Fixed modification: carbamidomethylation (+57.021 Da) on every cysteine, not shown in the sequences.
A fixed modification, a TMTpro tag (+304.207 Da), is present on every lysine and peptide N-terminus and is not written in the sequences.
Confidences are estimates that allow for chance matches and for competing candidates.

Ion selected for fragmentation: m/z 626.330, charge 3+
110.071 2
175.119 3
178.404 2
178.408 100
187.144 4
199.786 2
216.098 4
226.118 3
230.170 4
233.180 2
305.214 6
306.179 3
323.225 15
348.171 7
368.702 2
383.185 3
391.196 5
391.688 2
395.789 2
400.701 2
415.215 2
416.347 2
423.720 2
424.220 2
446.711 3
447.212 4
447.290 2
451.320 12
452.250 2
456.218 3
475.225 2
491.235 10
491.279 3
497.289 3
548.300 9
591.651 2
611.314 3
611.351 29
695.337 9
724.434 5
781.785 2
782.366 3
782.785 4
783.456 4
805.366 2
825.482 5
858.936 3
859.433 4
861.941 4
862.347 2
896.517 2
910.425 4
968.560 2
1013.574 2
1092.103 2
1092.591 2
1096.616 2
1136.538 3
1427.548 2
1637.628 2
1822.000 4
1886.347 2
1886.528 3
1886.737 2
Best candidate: GEGM[Oxidation]SQAATICK
Confidence: near certain
Modified residues: oxidation on M4
Explained intensity: 26%
Protein match: Fumarylacetoacetase (FAH, P16930)
Protein positions: 305-316
Precursor neutral mass: 1875.968 Da
Peak assignments: 305.214 intact tag | 306.179 y2 2+ | 451.320 y1 | 491.279 b2 | 548.300 b3 | 611.351 y2 | 695.337 b4 | 724.434 y3 | 782.366 b5 | 825.482 y4 | 896.517 y5 | 910.425 b6

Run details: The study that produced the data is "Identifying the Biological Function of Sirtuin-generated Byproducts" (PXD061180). Origin (species): Homo sapiens. Sample conditions: strain: HCT116; material: cell lysate; extract: soluble fraction after 48-58 °C heat gradient; multiplexed treatments: water control, O-acetyl-ADP-ribose, ADP-ribose, nicotinamide, NAD, AMP (1 mM each). Digestion enzyme: trypsin. The measurements used Orbitrap Fusion Lumos as the mass spectrometer and HCD for fragmentation.